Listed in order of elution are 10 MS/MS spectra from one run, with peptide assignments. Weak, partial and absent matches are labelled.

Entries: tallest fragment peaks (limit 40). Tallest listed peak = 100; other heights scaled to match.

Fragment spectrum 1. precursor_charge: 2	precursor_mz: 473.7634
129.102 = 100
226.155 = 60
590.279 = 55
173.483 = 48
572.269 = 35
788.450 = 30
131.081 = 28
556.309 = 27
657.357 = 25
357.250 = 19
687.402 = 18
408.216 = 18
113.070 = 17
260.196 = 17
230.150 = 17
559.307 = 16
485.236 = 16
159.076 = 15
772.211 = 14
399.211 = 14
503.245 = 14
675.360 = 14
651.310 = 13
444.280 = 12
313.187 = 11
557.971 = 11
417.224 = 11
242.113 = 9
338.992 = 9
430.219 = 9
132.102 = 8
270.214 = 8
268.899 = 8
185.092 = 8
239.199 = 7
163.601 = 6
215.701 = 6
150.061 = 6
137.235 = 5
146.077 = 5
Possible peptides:
1) GTTKDSPKL, probability 99%
Monoisotopic mass: 945.5131 Da | Precursor error: -0.9 ppm | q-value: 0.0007
Peak identities:
129.102 = 100 = ?
226.155 = 60 = internal-PK
590.279 = 55 = b6
173.483 = 48 = ?
572.269 = 35 = b6-H2O
788.450 = 30 = y7
131.081 = 28 = a2
556.309 = 27 = ?
657.357 = 25 = ?
357.250 = 19 = y3
687.402 = 18 = y6
408.216 = 18 = b8^2
113.070 = 17 = ?
260.196 = 17 = y2
230.150 = 17 = internal-TK
559.307 = 16 = y5
485.236 = 16 = b5-H2O
159.076 = 15 = b2
772.211 = 14 = ?
399.211 = 14 = b8-H2O^2
503.245 = 14 = b5
675.360 = 14 = ?
651.310 = 13 = ?
444.280 = 12 = y4
313.187 = 11 = internal-SPK
557.971 = 11 = ?
417.224 = 11 = ?
242.113 = 9 = b3-H2O
338.992 = 9 = ?
430.219 = 9 = ?
132.102 = 8 = y1
270.214 = 8 = ?
268.899 = 8 = ?
185.092 = 8 = internal-SP
239.199 = 7 = ?
163.601 = 6 = ?
215.701 = 6 = ?
150.061 = 6 = ?
137.235 = 5 = ?
146.077 = 5 = ?

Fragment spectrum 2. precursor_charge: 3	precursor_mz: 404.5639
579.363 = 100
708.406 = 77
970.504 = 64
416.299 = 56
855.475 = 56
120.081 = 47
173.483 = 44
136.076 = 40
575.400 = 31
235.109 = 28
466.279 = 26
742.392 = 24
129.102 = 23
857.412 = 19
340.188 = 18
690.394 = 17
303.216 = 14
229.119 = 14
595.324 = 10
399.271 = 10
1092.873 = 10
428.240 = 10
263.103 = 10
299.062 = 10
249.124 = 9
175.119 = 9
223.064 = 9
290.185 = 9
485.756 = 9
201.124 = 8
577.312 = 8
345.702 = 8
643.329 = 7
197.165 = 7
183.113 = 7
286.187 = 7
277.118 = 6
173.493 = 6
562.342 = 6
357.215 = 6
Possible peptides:
1) KLDFEYKRL, probability 99%
Monoisotopic mass: 1210.6710 Da | Precursor error: -0.9 ppm | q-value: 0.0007
Peak identities:
579.363 = 100 = y4
708.406 = 77 = y5
970.504 = 64 = y7
416.299 = 56 = y3
855.475 = 56 = y6
120.081 = 47 = immonium F
173.483 = 44 = ?
136.076 = 40 = immonium Y
575.400 = 31 = ?
235.109 = 28 = internal-DF-CO
466.279 = 26 = ?
742.392 = 24 = ?
129.102 = 23 = ?
857.412 = 19 = ?
340.188 = 18 = b3-NH3
690.394 = 17 = y5-H2O
303.216 = 14 = ?
229.119 = 14 = internal-LD
595.324 = 10 = ?
399.271 = 10 = y3-NH3
1092.873 = 10 = ?
428.240 = 10 = y6^2
263.103 = 10 = internal-DF
299.062 = 10 = ?
249.124 = 9 = internal-FE-CO
175.119 = 9 = ?
223.064 = 9 = ?
290.185 = 9 = y4^2
485.756 = 9 = y7^2
201.124 = 8 = internal-LD-CO
577.312 = 8 = internal-EYKR
345.702 = 8 = y5-H2O^2
643.329 = 7 = ?
197.165 = 7 = ?
183.113 = 7 = ?
286.187 = 7 = ?
277.118 = 6 = internal-FE
173.493 = 6 = ?
562.342 = 6 = y4-NH3
357.215 = 6 = b3

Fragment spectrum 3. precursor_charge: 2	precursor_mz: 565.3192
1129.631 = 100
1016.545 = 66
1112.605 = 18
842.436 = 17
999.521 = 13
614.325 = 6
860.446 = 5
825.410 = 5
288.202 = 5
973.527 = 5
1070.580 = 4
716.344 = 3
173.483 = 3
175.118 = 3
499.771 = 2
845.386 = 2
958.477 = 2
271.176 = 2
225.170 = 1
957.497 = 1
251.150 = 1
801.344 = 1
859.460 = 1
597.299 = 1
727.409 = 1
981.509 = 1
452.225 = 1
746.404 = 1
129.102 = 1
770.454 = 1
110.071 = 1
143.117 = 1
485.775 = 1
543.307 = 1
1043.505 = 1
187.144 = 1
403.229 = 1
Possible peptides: not identified

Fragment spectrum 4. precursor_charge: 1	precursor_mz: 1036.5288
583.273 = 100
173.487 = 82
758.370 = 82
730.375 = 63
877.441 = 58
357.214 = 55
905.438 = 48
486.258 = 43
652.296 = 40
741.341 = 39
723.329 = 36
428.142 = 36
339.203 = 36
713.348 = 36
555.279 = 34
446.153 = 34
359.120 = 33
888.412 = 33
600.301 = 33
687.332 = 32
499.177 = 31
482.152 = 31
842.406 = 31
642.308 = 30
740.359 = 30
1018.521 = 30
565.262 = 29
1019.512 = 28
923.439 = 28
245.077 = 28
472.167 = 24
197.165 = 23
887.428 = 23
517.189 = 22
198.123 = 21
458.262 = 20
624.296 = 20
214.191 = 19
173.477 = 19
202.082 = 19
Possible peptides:
1) KLDENSAFL, probability 99%
Monoisotopic mass: 1035.5237 Da | Precursor error: -2.1 ppm | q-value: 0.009
Peak identities:
583.273 = 100 = b5-NH3
173.487 = 82 = ?
758.370 = 82 = b7
730.375 = 63 = a7
877.441 = 58 = a8
357.214 = 55 = b3
905.438 = 48 = b8
486.258 = 43 = b4
652.296 = 40 = ?
741.341 = 39 = b7-NH3
723.329 = 36 = ?
428.142 = 36 = ?
339.203 = 36 = ?
713.348 = 36 = ?
555.279 = 34 = ?
446.153 = 34 = internal-DENS
359.120 = 33 = internal-DEN
888.412 = 33 = b8-NH3
600.301 = 33 = b5
687.332 = 32 = b6
499.177 = 31 = ?
482.152 = 31 = ?
842.406 = 31 = ?
642.308 = 30 = ?
740.359 = 30 = b7-H2O
1018.521 = 30 = prec-H2O
565.262 = 29 = ?
1019.512 = 28 = prec-NH3
923.439 = 28 = ?
245.077 = 28 = internal-DE
472.167 = 24 = ?
197.165 = 23 = ?
887.428 = 23 = b8-H2O
517.189 = 22 = ?
198.123 = 21 = ?
458.262 = 20 = a4
624.296 = 20 = ?
214.191 = 19 = a2
173.477 = 19 = ?
202.082 = 19 = internal-NS

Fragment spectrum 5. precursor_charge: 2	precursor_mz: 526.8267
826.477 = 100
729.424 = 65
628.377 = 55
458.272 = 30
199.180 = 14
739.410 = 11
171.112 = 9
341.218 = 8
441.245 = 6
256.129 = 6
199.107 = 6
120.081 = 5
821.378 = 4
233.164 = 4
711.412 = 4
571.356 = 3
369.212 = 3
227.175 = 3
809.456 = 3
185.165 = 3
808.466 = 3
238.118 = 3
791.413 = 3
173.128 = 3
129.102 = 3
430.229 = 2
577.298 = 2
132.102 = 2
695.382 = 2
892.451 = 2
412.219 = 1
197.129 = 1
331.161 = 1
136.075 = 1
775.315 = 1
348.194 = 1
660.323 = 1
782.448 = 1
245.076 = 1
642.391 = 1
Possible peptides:
1) LLPTGLPVRS, probability 99%
Monoisotopic mass: 1051.6390 Da | Precursor error: -0.1 ppm | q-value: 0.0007
Peak identities:
826.477 = 100 = y8
729.424 = 65 = y7
628.377 = 55 = y6
458.272 = 30 = y4
199.180 = 14 = a2
739.410 = 11 = ?
171.112 = 9 = internal-GL
341.218 = 8 = ?
441.245 = 6 = y4-NH3
256.129 = 6 = internal-PTG
199.107 = 6 = internal-PT
120.081 = 5 = ?
821.378 = 4 = ?
233.164 = 4 = ?
711.412 = 4 = y7-H2O
571.356 = 3 = y5
369.212 = 3 = internal-LPTG
227.175 = 3 = b2
809.456 = 3 = y8-NH3
185.165 = 3 = ?
808.466 = 3 = y8-H2O
238.118 = 3 = internal-PTG-H2O
791.413 = 3 = ?
173.128 = 3 = ?
129.102 = 3 = ?
430.229 = 2 = ?
577.298 = 2 = ?
132.102 = 2 = ?
695.382 = 2 = ?
892.451 = 2 = ?
412.219 = 1 = ?
197.129 = 1 = internal-PV
331.161 = 1 = ?
136.075 = 1 = ?
775.315 = 1 = ?
348.194 = 1 = ?
660.323 = 1 = ?
782.448 = 1 = ?
245.076 = 1 = ?
642.391 = 1 = ?

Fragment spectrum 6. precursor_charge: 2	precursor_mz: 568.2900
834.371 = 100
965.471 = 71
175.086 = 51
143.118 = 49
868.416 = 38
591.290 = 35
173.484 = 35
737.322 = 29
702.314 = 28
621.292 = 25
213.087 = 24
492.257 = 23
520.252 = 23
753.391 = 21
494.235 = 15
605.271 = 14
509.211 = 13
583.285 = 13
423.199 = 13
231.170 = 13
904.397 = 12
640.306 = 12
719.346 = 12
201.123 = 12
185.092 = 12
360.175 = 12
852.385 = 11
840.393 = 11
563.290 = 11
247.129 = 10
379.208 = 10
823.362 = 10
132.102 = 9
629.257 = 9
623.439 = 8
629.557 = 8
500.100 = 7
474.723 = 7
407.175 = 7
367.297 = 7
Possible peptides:
1) GLPDLGHAQDL, probability 99%
Monoisotopic mass: 1134.5669 Da | Precursor error: -1.3 ppm | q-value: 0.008
Peak identities:
834.371 = 100 = ?
965.471 = 71 = y9
175.086 = 51 = ?
143.118 = 49 = a2
868.416 = 38 = y8
591.290 = 35 = internal-PDLGHA
173.484 = 35 = ?
737.322 = 29 = ?
702.314 = 28 = ?
621.292 = 25 = ?
213.087 = 24 = ?
492.257 = 23 = ?
520.252 = 23 = internal-PDLGH
753.391 = 21 = y7
494.235 = 15 = b10-NH3^2
605.271 = 14 = ?
509.211 = 13 = ?
583.285 = 13 = y5
423.199 = 13 = internal-DLGH
231.170 = 13 = ?
904.397 = 12 = ?
640.306 = 12 = y6
719.346 = 12 = ?
201.123 = 12 = ?
185.092 = 12 = ?
360.175 = 12 = ?
852.385 = 11 = ?
840.393 = 11 = ?
563.290 = 11 = ?
247.129 = 10 = y2
379.208 = 10 = internal-LGHA
823.362 = 10 = ?
132.102 = 9 = y1
629.257 = 9 = ?
623.439 = 8 = ?
629.557 = 8 = ?
500.100 = 7 = ?
474.723 = 7 = y9-NH3^2
407.175 = 7 = ?
367.297 = 7 = ?

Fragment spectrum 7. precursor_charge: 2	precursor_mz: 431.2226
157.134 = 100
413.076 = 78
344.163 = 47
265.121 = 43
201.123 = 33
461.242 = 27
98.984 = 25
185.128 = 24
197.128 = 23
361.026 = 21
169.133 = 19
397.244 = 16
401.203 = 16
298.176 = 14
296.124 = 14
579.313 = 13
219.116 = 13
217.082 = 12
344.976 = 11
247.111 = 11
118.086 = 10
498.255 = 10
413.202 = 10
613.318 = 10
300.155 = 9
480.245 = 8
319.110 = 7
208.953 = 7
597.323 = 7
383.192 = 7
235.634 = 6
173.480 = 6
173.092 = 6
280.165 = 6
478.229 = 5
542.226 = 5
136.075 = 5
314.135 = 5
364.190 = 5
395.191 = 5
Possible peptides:
1) ALDTPVM[+15.9949]V, probability 99%
Monoisotopic mass: 860.4314 Da | Precursor error: -0.8 ppm | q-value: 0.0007
Peak identities:
157.134 = 100 = a2
413.076 = 78 = ?
344.163 = 47 = internal-PVM[+15.9949]
265.121 = 43 = y2
201.123 = 33 = y2-CH4SO
461.242 = 27 = y4
98.984 = 25 = ?
185.128 = 24 = b2
197.128 = 23 = ?
361.026 = 21 = ?
169.133 = 19 = ?
397.244 = 16 = y4-CH4SO
401.203 = 16 = b4
298.176 = 14 = internal-TPV
296.124 = 14 = internal-DTP-H2O
579.313 = 13 = b6-H2O
219.116 = 13 = ?
217.082 = 12 = ?
344.976 = 11 = ?
247.111 = 11 = y2-H2O
118.086 = 10 = y1
498.255 = 10 = b5
413.202 = 10 = internal-DTPV
613.318 = 10 = y6-CH4SO
300.155 = 9 = b3
480.245 = 8 = b5-H2O
319.110 = 7 = ?
208.953 = 7 = ?
597.323 = 7 = b6
383.192 = 7 = b4-H2O
235.634 = 6 = ?
173.480 = 6 = ?
173.092 = 6 = ?
280.165 = 6 = internal-TPV-H2O
478.229 = 5 = ?
542.226 = 5 = ?
136.075 = 5 = ?
314.135 = 5 = internal-DTP
364.190 = 5 = y3
395.191 = 5 = ?

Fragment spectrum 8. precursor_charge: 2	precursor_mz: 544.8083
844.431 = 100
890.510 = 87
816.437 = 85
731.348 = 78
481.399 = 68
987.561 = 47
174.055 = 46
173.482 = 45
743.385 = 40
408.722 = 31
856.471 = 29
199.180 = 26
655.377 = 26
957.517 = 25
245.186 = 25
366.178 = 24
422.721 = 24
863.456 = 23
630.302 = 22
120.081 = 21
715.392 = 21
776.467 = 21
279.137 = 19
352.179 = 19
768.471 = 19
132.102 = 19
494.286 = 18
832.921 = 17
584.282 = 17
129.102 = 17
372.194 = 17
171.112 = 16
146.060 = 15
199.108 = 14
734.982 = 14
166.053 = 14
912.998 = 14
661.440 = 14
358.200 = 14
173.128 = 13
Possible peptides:
1) TPNDRFILL, probability 99%
Monoisotopic mass: 1087.6026 Da | Precursor error: -0.5 ppm | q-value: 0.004
Peak identities:
844.431 = 100 = b7
890.510 = 87 = y7
816.437 = 85 = a7
731.348 = 78 = b6
481.399 = 68 = ?
987.561 = 47 = y8
174.055 = 46 = ?
173.482 = 45 = ?
743.385 = 40 = internal-PNDRFI
408.722 = 31 = ?
856.471 = 29 = ?
199.180 = 26 = ?
655.377 = 26 = ?
957.517 = 25 = b8
245.186 = 25 = y2
366.178 = 24 = b6^2
422.721 = 24 = b7^2
863.456 = 23 = ?
630.302 = 22 = internal-PNDRF
120.081 = 21 = immonium F
715.392 = 21 = ?
776.467 = 21 = y6
279.137 = 19 = ?
352.179 = 19 = ?
768.471 = 19 = ?
132.102 = 19 = y1
494.286 = 18 = y8^2
832.921 = 17 = ?
584.282 = 17 = b5
129.102 = 17 = ?
372.194 = 17 = ?
171.112 = 16 = a2
146.060 = 15 = ?
199.108 = 14 = b2
734.982 = 14 = ?
166.053 = 14 = ?
912.998 = 14 = ?
661.440 = 14 = y5
358.200 = 14 = ?
173.128 = 13 = ?

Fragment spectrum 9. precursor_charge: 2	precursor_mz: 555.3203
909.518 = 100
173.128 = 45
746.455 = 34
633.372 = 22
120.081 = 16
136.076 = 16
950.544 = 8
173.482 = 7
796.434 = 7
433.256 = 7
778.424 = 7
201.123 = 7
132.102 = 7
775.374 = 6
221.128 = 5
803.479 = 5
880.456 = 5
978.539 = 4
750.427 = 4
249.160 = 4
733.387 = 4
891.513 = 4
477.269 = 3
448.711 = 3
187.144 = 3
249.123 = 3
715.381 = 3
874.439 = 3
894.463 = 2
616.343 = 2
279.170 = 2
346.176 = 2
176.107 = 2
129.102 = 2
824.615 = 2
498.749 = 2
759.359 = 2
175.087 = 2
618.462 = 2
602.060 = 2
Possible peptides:
1) SLYIRPTFI, probability 99%
Monoisotopic mass: 1108.6281 Da | Precursor error: -1.8 ppm | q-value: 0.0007
Peak identities:
909.518 = 100 = y7
173.128 = 45 = a2
746.455 = 34 = y6
633.372 = 22 = b5
120.081 = 16 = immonium F
136.076 = 16 = immonium Y
950.544 = 8 = a8
173.482 = 7 = ?
796.434 = 7 = ?
433.256 = 7 = internal-YIR
778.424 = 7 = ?
201.123 = 7 = b2
132.102 = 7 = y1
775.374 = 6 = ?
221.128 = 5 = internal-TF-CO
803.479 = 5 = ?
880.456 = 5 = ?
978.539 = 4 = b8
750.427 = 4 = ?
249.160 = 4 = ?
733.387 = 4 = ?
891.513 = 4 = y7-H2O
477.269 = 3 = b4
448.711 = 3 = ?
187.144 = 3 = ?
249.123 = 3 = internal-TF
715.381 = 3 = ?
874.439 = 3 = ?
894.463 = 2 = ?
616.343 = 2 = b5-NH3
279.170 = 2 = y2
346.176 = 2 = b3-H2O
176.107 = 2 = ?
129.102 = 2 = ?
824.615 = 2 = ?
498.749 = 2 = ?
759.359 = 2 = ?
175.087 = 2 = ?
618.462 = 2 = ?
602.060 = 2 = ?

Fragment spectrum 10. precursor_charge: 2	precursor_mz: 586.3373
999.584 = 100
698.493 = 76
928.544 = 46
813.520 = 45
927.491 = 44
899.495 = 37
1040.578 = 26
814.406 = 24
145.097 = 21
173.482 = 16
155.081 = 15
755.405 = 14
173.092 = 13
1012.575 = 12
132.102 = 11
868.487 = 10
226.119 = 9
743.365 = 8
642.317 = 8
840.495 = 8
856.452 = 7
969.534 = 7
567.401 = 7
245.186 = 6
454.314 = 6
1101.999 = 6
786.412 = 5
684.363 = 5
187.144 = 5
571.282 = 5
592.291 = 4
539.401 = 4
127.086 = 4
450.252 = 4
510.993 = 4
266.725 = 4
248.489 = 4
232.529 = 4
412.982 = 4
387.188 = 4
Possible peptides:
1) ATADDIRALLI, probability 99%
Monoisotopic mass: 1170.6608 Da | Precursor error: -0.7 ppm | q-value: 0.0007
Peak identities:
999.584 = 100 = y9
698.493 = 76 = y6
928.544 = 46 = y8
813.520 = 45 = y7
927.491 = 44 = b9
899.495 = 37 = a9
1040.578 = 26 = b10
814.406 = 24 = b8
145.097 = 21 = a2
173.482 = 16 = ?
155.081 = 15 = b2-H2O
755.405 = 14 = ?
173.092 = 13 = b2
1012.575 = 12 = a10
132.102 = 11 = y1
868.487 = 10 = ?
226.119 = 9 = b3-H2O
743.365 = 8 = b7
642.317 = 8 = ?
840.495 = 8 = ?
856.452 = 7 = ?
969.534 = 7 = ?
567.401 = 7 = ?
245.186 = 6 = y2
454.314 = 6 = internal-IRAL
1101.999 = 6 = ?
786.412 = 5 = a8
684.363 = 5 = ?
187.144 = 5 = ?
571.282 = 5 = ?
592.291 = 4 = ?
539.401 = 4 = ?
127.086 = 4 = ?
450.252 = 4 = ?
510.993 = 4 = ?
266.725 = 4 = ?
248.489 = 4 = ?
232.529 = 4 = ?
412.982 = 4 = ?
387.188 = 4 = ?

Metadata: Sample species: Homo sapiens. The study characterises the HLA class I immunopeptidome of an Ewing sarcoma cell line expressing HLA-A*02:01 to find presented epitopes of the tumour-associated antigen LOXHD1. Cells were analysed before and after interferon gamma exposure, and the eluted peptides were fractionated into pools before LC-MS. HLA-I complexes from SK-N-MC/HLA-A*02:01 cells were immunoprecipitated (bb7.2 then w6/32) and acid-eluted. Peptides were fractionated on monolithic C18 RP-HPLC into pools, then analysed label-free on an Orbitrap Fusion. The sample: run type: fraction series; strain: SK-N-MC expressing HLA-A*02:01; material: cells; health: Ewing sarcoma; treatment: untreated; extract: HLA class I peptides (bb7.2 immunoprecipitation); fraction: 9. Was there a digestion step? No, the peptides were measured without protease treatment. The mass spectrometer was Orbitrap Fusion.